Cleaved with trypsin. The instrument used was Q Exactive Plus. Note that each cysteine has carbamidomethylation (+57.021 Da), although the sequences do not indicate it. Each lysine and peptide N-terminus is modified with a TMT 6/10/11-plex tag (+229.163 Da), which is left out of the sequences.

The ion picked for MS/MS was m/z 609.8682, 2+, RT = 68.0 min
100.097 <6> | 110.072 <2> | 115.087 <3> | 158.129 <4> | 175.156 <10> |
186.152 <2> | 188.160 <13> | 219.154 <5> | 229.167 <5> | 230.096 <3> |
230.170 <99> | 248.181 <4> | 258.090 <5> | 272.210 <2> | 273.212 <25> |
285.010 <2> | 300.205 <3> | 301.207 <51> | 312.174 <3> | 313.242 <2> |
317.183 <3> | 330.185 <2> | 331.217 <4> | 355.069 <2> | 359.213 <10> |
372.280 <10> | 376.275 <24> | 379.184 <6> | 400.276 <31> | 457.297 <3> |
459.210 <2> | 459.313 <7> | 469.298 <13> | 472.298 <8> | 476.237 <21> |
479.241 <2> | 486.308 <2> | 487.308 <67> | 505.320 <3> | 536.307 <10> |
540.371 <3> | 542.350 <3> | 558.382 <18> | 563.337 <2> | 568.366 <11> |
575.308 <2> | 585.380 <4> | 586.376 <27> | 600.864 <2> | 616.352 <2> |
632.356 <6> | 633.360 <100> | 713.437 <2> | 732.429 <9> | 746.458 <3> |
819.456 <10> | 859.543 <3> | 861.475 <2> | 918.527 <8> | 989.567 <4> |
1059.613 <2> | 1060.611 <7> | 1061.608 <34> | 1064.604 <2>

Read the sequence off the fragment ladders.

The 2+ precursor ion, m/z 609.8682, has neutral mass 1217.722 Da.

y ions, from the C-terminus, starting at water plus a proton (19.018):
y1 376.275: +357.257 = K(+229.16)
y2 536.307: +160.032 = C(+57.02)
y3 633.360: +97.053 = P
y4 732.429: +99.069 = V
y5 819.456: +87.027 = S
y6 918.527: +99.071 = V
MH+ - last y ion: 300.20 = A with the terminal +229.16

b series from the N-terminal end, starting value H+ (1.007):
b1 301.207: +300.200 = A with the terminal +229.16
b2 400.276: +99.069 = V
b3 487.308: +87.032 = S
b4 586.376: +99.068 = V
Step from the last b ion to MH+ less water: 614.34 = a gap, not read here

The matched peptide reads AVSVPCK and has a calculated mass of 1217.721 Da.

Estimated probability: 0.99
Explained peaks: 633.360 -> y3 | 230.170 -> intact tag | 487.308 -> b3 | 301.207 -> b1 | 400.276 -> b2 | 586.376 -> b4 | 273.212 -> a1 | 376.275 -> y1 | 558.382 -> a4 | 469.298 -> b3-H2O | 568.366 -> b4-H2O | 372.280 -> a2 | 819.456 -> y5 | 536.307 -> y2 | 732.429 -> y4 | 918.527 -> y6 | 459.313 -> a3 | 258.090 -> internal-PC | 230.096 -> internal-PC-CO | 600.864 -> p-H2O 2+